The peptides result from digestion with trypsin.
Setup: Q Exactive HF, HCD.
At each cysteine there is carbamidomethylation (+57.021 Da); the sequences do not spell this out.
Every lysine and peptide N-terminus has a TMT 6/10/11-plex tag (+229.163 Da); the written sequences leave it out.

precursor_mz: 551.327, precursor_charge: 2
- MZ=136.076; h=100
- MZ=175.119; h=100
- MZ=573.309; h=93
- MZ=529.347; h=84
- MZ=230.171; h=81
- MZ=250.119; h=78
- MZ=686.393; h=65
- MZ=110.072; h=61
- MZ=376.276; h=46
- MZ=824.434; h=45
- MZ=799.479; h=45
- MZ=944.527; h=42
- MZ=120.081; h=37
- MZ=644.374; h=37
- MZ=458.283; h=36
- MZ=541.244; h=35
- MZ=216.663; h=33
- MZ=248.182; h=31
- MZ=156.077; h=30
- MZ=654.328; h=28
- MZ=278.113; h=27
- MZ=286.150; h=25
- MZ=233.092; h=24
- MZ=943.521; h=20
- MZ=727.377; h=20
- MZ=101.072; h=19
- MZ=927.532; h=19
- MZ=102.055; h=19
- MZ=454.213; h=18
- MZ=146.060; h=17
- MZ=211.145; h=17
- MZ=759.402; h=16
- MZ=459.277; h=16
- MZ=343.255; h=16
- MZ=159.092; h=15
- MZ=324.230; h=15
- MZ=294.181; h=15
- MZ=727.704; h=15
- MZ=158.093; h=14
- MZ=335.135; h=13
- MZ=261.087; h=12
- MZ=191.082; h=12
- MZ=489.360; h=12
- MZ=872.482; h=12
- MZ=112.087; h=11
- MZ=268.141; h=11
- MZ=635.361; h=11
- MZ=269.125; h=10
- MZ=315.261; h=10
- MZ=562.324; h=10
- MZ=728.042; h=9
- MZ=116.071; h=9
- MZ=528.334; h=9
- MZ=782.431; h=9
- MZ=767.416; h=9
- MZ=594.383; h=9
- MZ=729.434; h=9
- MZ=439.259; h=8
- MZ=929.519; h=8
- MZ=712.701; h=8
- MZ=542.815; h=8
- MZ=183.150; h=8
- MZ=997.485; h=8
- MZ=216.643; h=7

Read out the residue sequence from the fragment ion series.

The neutral mass is 1100.639 Da for the 2+ precursor at m/z 551.327.

From a start of water plus a proton (19.018), the y ions read from the C-terminal end:
y1 175.119: +156.101 = R
y 529.347: +354.228 = residues left unassigned
y 644.374: +115.027 = D
y 759.402: +115.028 = D
MH+ minus the last y ion: 342.24 = L/I with the terminal +229.16

The b series goes from the N-terminus, and its starting value is a proton (1.007):
b1 343.255: +342.248 = L/I with the terminal +229.16
b2 458.283: +115.028 = D
b3 573.309: +115.026 = D
b4 686.393: +113.084 = L/I
b5 799.479: +113.086 = L/I
b6 927.532: +128.053 = Q
The last b ion falls 156.10 short of MH+ minus water, which corresponds to R

The matched peptide is LDDLLQR, calculated mass 1100.639 Da. Note that the steps do not separate L from I.

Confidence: highly likely, 90%
Other contenders: LDDILQR (less likely, 5%)
Assignments under the best match: y1 = 175.119, y4 = 529.347, y5 = 644.374, y6 = 759.402, b1 = 343.255, b2 = 458.283, b3 = 573.309, b4 = 686.393, b5 = 799.479, b6 = 927.532, y1-NH3 = 158.093, y2-NH3 = 286.150, a1 = 315.261, precursor-NH3++ = 542.815, immonium Q = 101.072, immonium R-NH3 = 112.087, intact tag = 230.171